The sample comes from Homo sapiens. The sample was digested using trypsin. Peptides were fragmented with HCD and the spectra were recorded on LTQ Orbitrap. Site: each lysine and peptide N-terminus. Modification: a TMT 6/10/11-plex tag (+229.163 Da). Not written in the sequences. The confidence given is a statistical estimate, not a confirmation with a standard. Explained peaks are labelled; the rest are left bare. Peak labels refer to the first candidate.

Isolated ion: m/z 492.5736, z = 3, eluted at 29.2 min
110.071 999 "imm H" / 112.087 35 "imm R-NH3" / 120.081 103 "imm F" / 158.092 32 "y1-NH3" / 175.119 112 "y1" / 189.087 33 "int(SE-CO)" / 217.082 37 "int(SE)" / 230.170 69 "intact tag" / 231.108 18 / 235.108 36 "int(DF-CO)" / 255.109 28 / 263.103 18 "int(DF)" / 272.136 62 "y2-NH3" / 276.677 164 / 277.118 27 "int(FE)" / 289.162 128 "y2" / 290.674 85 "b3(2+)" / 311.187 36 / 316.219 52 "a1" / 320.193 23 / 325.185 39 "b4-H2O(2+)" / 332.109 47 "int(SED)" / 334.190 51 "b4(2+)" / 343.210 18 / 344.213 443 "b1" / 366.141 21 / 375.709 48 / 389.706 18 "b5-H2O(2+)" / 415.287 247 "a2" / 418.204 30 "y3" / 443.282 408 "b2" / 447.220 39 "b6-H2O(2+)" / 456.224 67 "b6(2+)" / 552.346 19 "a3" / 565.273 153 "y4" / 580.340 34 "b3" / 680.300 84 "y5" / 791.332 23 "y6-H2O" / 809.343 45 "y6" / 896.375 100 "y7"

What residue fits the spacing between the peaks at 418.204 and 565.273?
The separation is 147.069, consistent with phenylalanine (F) at residue mass 147.068.

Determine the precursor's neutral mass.
1474.699 Da, from (m/z − 1.00728) × 3.

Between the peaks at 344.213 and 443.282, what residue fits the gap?
Between the peaks lies a gap of 99.069, matching valine (V), for which the residue mass is 99.068.

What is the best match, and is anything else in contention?
NVHSEDFENR
Probability correct: 0.99

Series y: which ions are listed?
y1, y2, y3, y4, y5, y6 and y7.

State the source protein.
Activity-dependent neuroprotector homeobox protein (ADNP, Q9H2P0), residues 95 to 104.